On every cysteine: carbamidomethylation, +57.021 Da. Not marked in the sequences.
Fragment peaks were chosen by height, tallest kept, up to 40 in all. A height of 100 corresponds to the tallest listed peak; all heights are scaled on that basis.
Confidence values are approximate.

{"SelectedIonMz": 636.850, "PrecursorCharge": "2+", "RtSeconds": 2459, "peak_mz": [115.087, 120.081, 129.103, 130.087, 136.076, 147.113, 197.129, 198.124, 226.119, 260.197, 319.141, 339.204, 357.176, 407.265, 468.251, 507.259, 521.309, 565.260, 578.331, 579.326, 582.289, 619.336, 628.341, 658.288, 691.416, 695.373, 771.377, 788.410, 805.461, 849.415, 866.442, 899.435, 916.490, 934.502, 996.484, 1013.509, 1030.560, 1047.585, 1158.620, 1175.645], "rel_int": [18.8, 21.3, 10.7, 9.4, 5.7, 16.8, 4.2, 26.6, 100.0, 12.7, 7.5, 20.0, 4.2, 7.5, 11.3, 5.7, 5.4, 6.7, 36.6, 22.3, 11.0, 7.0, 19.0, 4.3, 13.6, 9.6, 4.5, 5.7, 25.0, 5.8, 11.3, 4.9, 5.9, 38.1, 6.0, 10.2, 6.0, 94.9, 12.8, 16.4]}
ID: PQLENIGNFIK [99%]
Modifications: none | Protein: Calponin-3 (CNN3, Q15417) | Protein's organism: Homo sapiens | Residues whose order the peaks leave open: none
Annotated peaks: 120.081 is Imm-F | 129.103 is y_1-H2O | 130.087 is y_1-NH3 | 147.113 is y_1 | 198.124 is a_2 | 226.119 is b_2 | 260.197 is y_2 | 319.141 is internal GNF | 339.204 is b_3 | 357.176 is internal LEN | 407.265 is y_3 | 468.251 is b_4 | 521.309 is y_4 | 565.260 is b_5-NH3 | 578.331 is y_5 | 579.326 is y_10-H2O++ | 582.289 is b_5 | 628.341 is p-NH3++ | 691.416 is y_6 | 695.373 is b_6 | 805.461 is y_7 | 849.415 is b_8-NH3 | 866.442 is b_8 | 916.490 is y_8-H2O | 934.502 is y_8 | 996.484 is b_9-NH3 | 1013.509 is b_9 | 1030.560 is y_9-NH3 | 1047.585 is y_9 | 1158.620 is y_10-NH3 | 1175.645 is y_10

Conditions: Derived from Homo sapiens. These are HCD spectra.